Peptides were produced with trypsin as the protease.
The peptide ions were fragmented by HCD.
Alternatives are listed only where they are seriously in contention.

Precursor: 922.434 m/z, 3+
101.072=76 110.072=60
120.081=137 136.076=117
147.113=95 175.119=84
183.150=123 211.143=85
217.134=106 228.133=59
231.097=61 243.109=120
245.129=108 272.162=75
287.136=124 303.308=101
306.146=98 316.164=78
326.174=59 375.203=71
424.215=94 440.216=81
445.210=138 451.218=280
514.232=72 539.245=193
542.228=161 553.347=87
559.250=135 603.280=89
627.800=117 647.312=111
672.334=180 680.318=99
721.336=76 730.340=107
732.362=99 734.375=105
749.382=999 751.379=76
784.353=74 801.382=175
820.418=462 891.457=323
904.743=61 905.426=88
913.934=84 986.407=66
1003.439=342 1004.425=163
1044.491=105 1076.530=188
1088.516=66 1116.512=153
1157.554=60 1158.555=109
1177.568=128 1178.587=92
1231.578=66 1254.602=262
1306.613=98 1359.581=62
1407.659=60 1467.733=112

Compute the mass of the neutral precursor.
The expression (m/z − 1.00728) × 3 evaluates to 2764.280 Da.

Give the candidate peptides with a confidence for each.
PFAENLESDINQTETGQAAPIDNYK [very high, 99%]

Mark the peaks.
| m/z | ion |
|---|---|
| 101.07 | Q immonium |
| 120.08 | F immonium |
| 136.08 | Y immonium |
| 147.11 | y1 |
| 183.15 | int PI-CO |
| 211.14 | int PI |
| 217.13 | a2 |
| 228.13 | int NL |
| 231.10 | int TE |
| 243.11 | int NQ |
| 245.13 | b2 |
| 287.14 | int TGQ |
| 316.16 | b3 |
| 375.20 | y6 2+ |
| 424.22 | y3 |
| 440.22 | int PIDN |
| 445.21 | b4 |
| 539.25 | y4 |
| 542.23 | b5-NH3 |
| 559.25 | b5 |
| 603.28 | int PIDNY |
| 672.33 | b6 |
| 732.36 | y6-NH3 |
| 749.38 | y6 |
| 784.35 | b7-NH3 |
| 801.38 | b7 |
| 820.42 | y7 |
| 891.46 | y8 |
| 986.41 | b9-NH3 |
| 1003.44 | b9 |
| 1076.53 | y10 |
| 1116.51 | b10 |
| 1177.57 | y11 |
| 1306.61 | y12 |
| 1407.66 | y13 |